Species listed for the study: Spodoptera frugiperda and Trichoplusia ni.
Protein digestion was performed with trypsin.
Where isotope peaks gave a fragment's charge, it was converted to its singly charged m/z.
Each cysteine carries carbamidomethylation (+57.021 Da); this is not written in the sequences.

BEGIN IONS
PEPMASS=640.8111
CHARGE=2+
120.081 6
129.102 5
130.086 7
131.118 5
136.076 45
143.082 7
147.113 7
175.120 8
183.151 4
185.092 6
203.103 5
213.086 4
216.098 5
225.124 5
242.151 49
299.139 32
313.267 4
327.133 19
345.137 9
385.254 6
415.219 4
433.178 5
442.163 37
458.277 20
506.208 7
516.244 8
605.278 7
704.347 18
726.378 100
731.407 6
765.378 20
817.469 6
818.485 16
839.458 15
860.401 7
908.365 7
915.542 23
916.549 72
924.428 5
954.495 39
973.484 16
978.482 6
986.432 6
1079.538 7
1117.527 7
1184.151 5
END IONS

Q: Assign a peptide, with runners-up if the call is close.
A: YYDLPLPEDR
Estimated probability: 99%

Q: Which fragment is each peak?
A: 175.120: y1 | 516.244: y4 | 726.378: y6 | 839.458: y7 | 954.495: y8 | 327.133: b2 | 442.163: b3 | 765.378: b6 | 973.484: b8-18 | 299.139: a2 | 136.076: imm. Y

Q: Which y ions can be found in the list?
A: y1, y4, y6, y7 and y8.